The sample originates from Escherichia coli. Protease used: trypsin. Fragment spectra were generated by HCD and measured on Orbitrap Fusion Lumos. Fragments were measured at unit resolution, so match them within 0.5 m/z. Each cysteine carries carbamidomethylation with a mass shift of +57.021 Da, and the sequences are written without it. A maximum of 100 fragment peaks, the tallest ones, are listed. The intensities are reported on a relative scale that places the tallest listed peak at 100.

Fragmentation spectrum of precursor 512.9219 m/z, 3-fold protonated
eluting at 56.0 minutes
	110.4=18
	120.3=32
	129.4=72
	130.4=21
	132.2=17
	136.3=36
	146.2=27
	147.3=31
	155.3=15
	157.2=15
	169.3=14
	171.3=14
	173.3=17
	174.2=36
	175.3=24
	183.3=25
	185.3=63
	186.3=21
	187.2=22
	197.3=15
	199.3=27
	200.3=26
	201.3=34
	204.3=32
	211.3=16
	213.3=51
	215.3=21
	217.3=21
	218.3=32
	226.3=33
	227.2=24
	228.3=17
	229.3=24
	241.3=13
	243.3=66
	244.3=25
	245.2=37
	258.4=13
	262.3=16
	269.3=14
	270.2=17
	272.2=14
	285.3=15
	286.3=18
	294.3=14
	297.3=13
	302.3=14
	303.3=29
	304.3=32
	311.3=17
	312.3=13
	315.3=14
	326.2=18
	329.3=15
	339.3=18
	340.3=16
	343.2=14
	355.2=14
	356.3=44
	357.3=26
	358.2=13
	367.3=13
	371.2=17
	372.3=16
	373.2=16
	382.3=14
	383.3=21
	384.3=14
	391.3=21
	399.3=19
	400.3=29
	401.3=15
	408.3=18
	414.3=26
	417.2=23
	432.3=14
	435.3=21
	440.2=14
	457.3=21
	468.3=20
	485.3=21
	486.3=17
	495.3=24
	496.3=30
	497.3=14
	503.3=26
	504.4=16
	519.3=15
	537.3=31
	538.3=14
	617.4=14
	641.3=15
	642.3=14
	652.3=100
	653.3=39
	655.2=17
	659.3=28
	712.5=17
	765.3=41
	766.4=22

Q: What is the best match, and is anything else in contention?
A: NQLTSDLLDEW(+3.99)AK
Conf.: 90%

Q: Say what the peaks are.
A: y1 (147.3), y2 (218.3), b2 (243.3), b3 (356.3), y6(2+) (383.3), y3 (408.3), b4 (457.3), y4 (537.3), y4 13C (538.3), y5 (652.3), y5 13C (653.3), b6 (659.3), y6 (765.3), y6 13C (766.4)

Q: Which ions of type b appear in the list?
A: b2, b3, b4 and b6.

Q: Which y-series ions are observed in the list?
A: y1, y2, y3, y4, y5 and y6.

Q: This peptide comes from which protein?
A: Beta-barrel assembly-enhancing protease (bepA, Q8XAD2), residues 290 to 302.

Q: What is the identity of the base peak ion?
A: The ion observed at m/z 652.3 is y5. It represents the last 5 residues (DEWAK), charge 1+.